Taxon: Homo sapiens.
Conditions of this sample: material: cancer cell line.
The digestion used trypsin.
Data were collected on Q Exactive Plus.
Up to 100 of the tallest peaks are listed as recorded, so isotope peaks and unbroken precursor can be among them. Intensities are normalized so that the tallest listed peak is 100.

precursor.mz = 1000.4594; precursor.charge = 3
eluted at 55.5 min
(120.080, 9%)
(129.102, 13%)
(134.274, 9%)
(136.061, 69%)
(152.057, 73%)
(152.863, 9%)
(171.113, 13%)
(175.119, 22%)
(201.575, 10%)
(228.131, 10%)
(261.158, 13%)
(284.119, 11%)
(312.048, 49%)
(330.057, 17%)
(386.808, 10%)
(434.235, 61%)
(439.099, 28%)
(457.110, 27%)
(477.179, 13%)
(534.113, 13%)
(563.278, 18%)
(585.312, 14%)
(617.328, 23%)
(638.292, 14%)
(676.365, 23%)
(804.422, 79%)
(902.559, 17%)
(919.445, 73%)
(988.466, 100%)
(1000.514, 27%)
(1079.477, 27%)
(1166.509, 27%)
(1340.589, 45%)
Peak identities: imm(F) (120.08), b2 (171.11), y1 (175.12), b3 (228.13), internal IF (261.16), y4 (434.24), y5 (563.28), b6-H2O (585.31), y6 (676.37), y8 (804.42), y9 (919.45), y10 (1079.48), y11 (1166.51), y13 (1340.59)
Suggested sequence: VAGDIFLVEGTNNNSQSSSC[+57.0215]N[+0.9840]GALESTAR - fairly high
Elemental formula: C121H195N37O50S | Precursor error: -0.4 ppm | Explained intensity: 45% | Backbone bonds with an ion: 11 of 28 | From protein: Calmin (CLMN, Q96JQ2) | Location: 489-517 | Taxon: Homo sapiens | Measured neutral mass: 2998.356 Da | Stretches of unproven order: V1-A2, D4-Q16, G22-A23, S26-A28